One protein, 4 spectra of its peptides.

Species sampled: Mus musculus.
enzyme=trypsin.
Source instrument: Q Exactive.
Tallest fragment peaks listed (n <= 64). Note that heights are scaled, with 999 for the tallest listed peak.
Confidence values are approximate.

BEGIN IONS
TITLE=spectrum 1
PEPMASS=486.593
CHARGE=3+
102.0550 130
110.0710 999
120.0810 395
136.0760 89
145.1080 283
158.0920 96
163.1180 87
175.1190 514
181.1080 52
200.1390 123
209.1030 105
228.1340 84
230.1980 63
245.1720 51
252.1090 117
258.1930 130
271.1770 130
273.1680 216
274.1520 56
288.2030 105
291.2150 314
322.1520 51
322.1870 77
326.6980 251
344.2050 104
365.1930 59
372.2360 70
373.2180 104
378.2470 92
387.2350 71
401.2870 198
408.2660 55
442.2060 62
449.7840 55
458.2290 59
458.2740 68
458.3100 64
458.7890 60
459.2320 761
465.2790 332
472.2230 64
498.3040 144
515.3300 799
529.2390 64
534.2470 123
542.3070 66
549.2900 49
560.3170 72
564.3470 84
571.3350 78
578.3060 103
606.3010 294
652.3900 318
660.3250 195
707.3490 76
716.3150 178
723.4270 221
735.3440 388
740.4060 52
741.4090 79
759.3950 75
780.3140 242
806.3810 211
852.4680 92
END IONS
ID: [+144.1021]-QADFEAHNILR
Assignment confidence: confident
Interpreted peaks: y1 = 175.1190, y2 = 288.2030, y3 = 401.2870, y4 = 515.3300, y5 = 652.3900, y5^2+ = 326.6980, y6 = 723.4270, y7 = 852.4680, b1 = 273.1680, b2 = 344.2050, b3 = 459.2320, b4 = 606.3010, b5 = 735.3440, b6 = 806.3810, b7^2+ = 472.2230, b8^2+ = 529.2390, y1-NH3 = 158.0920, y2-NH3 = 271.1770, y4-NH3 = 498.3040, b3-NH3 = 442.2060, a1 = 245.1720, a4 = 578.3060, a5 = 707.3490, internal-AH-CO = 181.1080, internal-NI-CO = 200.1390, internal-AH = 209.1030, internal-NI = 228.1340, internal-HN = 252.1090, internal-HNI = 365.1930, immonium E = 102.0550, immonium H = 110.0710, immonium F = 120.0810, whole tag = 145.1080

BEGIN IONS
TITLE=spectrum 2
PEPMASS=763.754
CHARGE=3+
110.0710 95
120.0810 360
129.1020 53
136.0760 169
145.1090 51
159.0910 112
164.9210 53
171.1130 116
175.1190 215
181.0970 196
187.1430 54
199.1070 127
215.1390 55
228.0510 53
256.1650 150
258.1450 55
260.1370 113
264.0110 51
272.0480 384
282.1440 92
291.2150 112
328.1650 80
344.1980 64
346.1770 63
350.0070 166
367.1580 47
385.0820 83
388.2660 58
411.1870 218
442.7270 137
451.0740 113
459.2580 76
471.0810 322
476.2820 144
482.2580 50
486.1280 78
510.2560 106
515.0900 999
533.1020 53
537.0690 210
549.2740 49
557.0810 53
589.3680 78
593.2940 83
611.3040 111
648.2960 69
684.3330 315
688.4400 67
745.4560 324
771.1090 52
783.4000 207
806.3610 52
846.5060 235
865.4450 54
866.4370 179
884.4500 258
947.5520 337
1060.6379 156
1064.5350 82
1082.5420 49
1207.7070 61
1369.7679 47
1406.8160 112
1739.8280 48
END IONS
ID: [+144.1021]-EPPTDVTPTFLTTGVLSTLR
Assignment confidence: confident
Interpreted peaks: y1 = 175.1190, y4 = 476.2820, y5 = 589.3680, y6 = 688.4400, y7 = 745.4560, y8 = 846.5060, y9 = 947.5520, y10 = 1060.6379, y11 = 1207.7070, b5 = 684.3330, b6 = 783.4000, b7 = 884.4500, b9 = 1082.5420, y4-NH3 = 459.2580, b7-H2O = 866.4370, b9-H2O = 1064.5350, internal-TGV = 258.1450, internal-PTF-H2O = 328.1650, internal-PTF = 346.1770, internal-PPTD = 411.1870, internal-PPTDV = 510.2560, internal-PPTDVT = 611.3040, immonium F = 120.0810, whole tag = 145.1090

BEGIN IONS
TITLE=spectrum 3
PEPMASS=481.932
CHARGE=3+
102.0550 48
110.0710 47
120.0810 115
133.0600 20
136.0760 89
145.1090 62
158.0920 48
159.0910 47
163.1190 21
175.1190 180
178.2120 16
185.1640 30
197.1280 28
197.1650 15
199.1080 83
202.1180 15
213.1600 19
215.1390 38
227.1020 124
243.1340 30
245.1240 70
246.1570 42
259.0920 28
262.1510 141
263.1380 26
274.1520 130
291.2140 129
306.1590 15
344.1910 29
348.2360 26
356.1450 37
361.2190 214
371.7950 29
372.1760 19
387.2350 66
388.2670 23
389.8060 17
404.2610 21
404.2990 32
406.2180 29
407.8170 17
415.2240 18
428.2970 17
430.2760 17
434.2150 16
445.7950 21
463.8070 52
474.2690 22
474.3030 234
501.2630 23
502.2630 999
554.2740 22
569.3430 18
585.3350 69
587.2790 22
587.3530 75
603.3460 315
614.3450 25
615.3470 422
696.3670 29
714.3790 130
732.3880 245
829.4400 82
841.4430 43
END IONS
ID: [+144.1021]-ELDLPEELVSR
Assignment confidence: confident
Interpreted peaks: y1 = 175.1190, y2 = 262.1510, y3 = 361.2190, y4 = 474.3030, y5 = 603.3460, y6 = 732.3880, y7 = 829.4400, y7^2+ = 415.2240, b1 = 274.1520, b2 = 387.2350, b3 = 502.2630, b4 = 615.3470, b6 = 841.4430, y1-NH3 = 158.0920, y2-NH3 = 245.1240, y3-NH3 = 344.1910, y5-H2O = 585.3350, y6-H2O = 714.3790, y7-H2O^2+ = 406.2180, a1 = 246.1570, a3 = 474.2690, a4 = 587.3530, internal-LV-CO = 185.1640, internal-PE-CO = 199.1080, internal-LV = 213.1600, internal-EL-CO = 215.1390, internal-PE = 227.1020, internal-EL = 243.1340, internal-EE = 259.0920, internal-PEE = 356.1450, internal-EEL = 372.1760, immonium E = 102.0550, whole tag = 145.1090

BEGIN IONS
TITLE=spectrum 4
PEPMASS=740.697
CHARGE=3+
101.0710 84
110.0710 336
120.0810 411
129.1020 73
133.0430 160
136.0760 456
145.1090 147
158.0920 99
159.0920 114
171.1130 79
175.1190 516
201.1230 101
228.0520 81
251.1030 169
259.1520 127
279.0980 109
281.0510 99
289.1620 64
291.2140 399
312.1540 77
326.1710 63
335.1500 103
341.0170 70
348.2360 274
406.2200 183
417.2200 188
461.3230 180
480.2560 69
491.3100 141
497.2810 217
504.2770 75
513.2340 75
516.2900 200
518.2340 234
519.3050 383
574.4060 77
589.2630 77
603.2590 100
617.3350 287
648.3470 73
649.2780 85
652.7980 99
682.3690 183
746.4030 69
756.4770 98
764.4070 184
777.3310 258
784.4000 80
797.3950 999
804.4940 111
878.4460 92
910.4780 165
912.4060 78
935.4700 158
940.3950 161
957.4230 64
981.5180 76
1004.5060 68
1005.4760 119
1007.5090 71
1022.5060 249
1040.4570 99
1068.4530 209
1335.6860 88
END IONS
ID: [+144.1021]-NFLYDIAGC[+57.0215]SGNFTVQNR
Assignment confidence: probable
Interpreted peaks: y1 = 175.1190, y2 = 289.1620, y3 = 417.2200, y4 = 516.2900, y5 = 617.3350, y6 = 764.4070, y7 = 878.4460, y8 = 935.4700, y9 = 1022.5060, b1 = 259.1520, b2 = 406.2200, b3 = 519.3050, b4 = 682.3690, b5 = 797.3950, b6 = 910.4780, b7 = 981.5180, y1-NH3 = 158.0920, y9-NH3 = 1005.4760, a3 = 491.3100, internal-TV = 201.1230, internal-YD-CO = 251.1030, internal-YD = 279.0980, immonium Q = 101.0710, immonium F = 120.0810, immonium C(cam) = 133.0430, immonium Y = 136.0760, whole tag = 145.1090

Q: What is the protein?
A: GMP synthase [glutamine-hydrolyzing] (Gmps, Q3THK7).

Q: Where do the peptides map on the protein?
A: NFLYDIAGCSGNFTVQNR (205-222), ELDLPEELVSR (425-435), EPPTDVTPTFLTTGVLSTLR (570-589), QADFEAHNILR (590-600).

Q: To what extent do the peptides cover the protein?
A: The sequence coverage is 60 of 693 residues, equal to 9%.